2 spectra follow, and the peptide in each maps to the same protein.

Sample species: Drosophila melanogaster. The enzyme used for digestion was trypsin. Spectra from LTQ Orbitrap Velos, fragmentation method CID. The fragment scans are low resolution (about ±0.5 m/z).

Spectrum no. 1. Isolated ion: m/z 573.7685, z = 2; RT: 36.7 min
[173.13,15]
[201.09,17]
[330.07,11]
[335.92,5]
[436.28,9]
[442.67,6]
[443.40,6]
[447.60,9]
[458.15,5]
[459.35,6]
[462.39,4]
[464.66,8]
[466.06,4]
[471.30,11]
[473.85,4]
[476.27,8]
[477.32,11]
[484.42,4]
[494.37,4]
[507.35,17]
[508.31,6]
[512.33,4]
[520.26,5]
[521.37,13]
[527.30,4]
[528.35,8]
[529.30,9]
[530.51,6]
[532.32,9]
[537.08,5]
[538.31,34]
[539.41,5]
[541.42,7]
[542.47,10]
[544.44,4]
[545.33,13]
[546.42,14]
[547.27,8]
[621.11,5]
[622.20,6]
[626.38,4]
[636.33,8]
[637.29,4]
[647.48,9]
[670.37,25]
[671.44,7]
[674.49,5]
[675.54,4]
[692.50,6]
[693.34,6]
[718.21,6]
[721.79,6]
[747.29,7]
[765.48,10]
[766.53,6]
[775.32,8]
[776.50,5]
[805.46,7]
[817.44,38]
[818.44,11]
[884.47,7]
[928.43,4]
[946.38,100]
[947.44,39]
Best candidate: TVEFYADSSK
Reliability: very strong
Also possible: none found
Matched peaks: a2+ (173.13) | b2+ (201.09) | b3+ (330.07) | y4+ (436.28) | b4-H2O+ (459.35) | y8++ (473.85) | b4+ (477.32) | y5+ (507.35) | y5+ isotope (508.31) | y6+ (670.37) | y6+ isotope (671.44) | b6-H2O+ (693.34) | y7+ (817.44) | y7+ isotope (818.44) | y8-H2O+ (928.43) | y8+ (946.38) | y8+ isotope (947.44)

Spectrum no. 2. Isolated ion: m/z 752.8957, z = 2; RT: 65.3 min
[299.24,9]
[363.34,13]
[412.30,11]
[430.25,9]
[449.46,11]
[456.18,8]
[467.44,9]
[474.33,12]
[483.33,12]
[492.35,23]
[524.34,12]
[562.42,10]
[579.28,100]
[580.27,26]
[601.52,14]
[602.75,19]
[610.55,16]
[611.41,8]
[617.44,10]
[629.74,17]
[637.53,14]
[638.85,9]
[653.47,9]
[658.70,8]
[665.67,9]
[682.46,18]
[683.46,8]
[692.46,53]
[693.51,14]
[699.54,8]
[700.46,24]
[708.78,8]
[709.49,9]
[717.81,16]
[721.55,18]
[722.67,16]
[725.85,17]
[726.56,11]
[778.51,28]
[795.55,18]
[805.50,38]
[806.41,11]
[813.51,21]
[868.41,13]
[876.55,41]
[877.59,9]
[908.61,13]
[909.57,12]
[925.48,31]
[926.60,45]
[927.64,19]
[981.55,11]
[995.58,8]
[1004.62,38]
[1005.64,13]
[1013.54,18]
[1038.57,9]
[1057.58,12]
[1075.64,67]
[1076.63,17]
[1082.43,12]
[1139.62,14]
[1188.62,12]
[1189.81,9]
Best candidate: SASAIAQALLSESEK
Reliability: very strong
Also possible: none found
Matched peaks: b4-H2O+ (299.24) | y3+ (363.34) | b5-H2O+ (412.30) | b5+ (430.25) | y4-H2O+ (474.33) | b6-H2O+ (483.33) | y4+ (492.35) | y5+ (579.28) | y5+ isotope (580.27) | b8-H2O+ (682.46) | y6+ (692.46) | y6+ isotope (693.51) | b8+ (700.46) | y14++ (709.49) | b9-H2O+ (795.55) | y7+ (805.50) | y7+ isotope (806.41) | b9+ (813.51) | y8+ (876.55) | y8+ isotope (877.59) | b10-H2O+ (908.61) | b10+ (926.60) | b10+ isotope (927.64) | b11-H2O+ (995.58) | y9+ (1004.62) | y9+ isotope (1005.64) | b11+ (1013.54) | y10-H2O+ (1057.58) | y10+ (1075.64) | y10+ isotope (1076.63) | y11+ (1188.62) | y11+ isotope (1189.81)

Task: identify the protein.
Paramyosin, short form (Prm, P35416).

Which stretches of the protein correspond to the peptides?
SASAIAQALLSESEK (176-190), TVEFYADSSK (269-278).

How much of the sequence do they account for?
That is 25 of 640 residues, so 4%.